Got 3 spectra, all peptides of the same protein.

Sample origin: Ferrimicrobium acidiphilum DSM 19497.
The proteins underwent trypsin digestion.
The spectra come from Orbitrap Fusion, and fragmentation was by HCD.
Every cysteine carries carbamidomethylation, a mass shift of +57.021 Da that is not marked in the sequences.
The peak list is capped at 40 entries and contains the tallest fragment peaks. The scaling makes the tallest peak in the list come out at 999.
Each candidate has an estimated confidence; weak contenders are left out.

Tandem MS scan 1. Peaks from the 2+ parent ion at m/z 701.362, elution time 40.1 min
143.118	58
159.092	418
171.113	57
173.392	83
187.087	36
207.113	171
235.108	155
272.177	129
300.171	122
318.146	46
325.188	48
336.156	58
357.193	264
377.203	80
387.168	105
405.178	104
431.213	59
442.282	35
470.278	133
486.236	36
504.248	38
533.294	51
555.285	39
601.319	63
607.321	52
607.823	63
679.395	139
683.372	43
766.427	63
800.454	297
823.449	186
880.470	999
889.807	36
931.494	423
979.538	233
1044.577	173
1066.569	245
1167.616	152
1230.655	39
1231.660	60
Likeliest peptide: SFTSVGGSPFFIR
ID confidence: 0.99
Annotated peaks: a_2 207.113, b_2 235.108, b_3-H2O 318.146, b_3 336.156, b_4-H2O 405.178, b_5-H2O 504.248, y_5 679.395, y_6 766.427, y_7 823.449, y_8 880.470, y_9 979.538, y_10 1066.569, y_11 1167.616
Further peaks fit a co-eluting peptide: AVWLMVPAGVTEK, 2+, precursor 700.88. Ions: b_2 171.113, b_3 357.193, y_3 377.203, b_4 470.278, y_5 533.294, b_5 601.319, y_8 800.454, y_9 931.494, y_10 1044.577, y_11 1230.655

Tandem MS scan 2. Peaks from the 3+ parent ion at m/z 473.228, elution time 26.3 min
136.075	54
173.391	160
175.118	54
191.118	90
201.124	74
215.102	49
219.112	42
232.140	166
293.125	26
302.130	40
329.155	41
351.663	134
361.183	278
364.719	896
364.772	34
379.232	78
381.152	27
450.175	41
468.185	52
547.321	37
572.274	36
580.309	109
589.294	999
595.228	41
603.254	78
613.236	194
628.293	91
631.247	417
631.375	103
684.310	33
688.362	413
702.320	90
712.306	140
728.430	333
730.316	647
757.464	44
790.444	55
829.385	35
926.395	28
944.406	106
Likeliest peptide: EGHGSYVVDIEGR
ID confidence: 0.99
Annotated peaks: immonium Y 136.075, y_1 175.118, VD internal 215.102, y_2 232.140, y_3 361.183, b_4 381.152, b_5-H2O 450.175, b_5 468.185, y_5 589.294, a_6 603.254, b_6-H2O 613.236, b_6 631.247, y_6 688.362, a_7 702.320, b_7-H2O 712.306, b_7 730.316, b_8 829.385, b_9-H2O 926.395, b_9 944.406

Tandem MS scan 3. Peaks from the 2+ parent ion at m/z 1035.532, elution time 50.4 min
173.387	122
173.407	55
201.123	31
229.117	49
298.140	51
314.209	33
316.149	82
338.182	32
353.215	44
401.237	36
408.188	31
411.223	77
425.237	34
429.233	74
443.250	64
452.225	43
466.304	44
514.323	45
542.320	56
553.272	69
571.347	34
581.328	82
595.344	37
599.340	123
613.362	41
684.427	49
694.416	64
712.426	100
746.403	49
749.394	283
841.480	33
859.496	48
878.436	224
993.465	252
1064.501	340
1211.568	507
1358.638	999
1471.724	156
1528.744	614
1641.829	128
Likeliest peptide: VESLLGIFFADEPVTNYR
ID confidence: 0.99
Annotated peaks: a_2 201.123, b_2 229.117, b_3-H2O 298.140, SLL internal 314.209, b_3 316.149, y_2 338.182, a_4 401.237, b_4-H2O 411.223, b_4 429.233, ESLL internal 443.250, y_3 452.225, a_5 514.323, b_5 542.320, y_4 553.272, a_6 571.347, b_6-H2O 581.328, b_6 599.340, a_7 684.427, b_7-H2O 694.416, b_7 712.426, y_6 749.394, b_8-H2O 841.480, b_8 859.496, y_7 878.436, y_8 993.465, y_9 1064.501, y_10 1211.568, y_11 1358.638, y_12 1471.724, y_13 1528.744, y_14 1641.829

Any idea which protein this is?
Glutamate-1-semialdehyde 2,1-aminomutase (hemL, A0A0D8FXG7).

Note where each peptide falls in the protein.
SFTSVGGSPFFIR (32-44), EGHGSYVVDIEGR (45-57), VESLLGIFFADEPVTNYR (350-367).

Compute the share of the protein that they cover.
The covered part amounts to 44 of 433 residues (10%).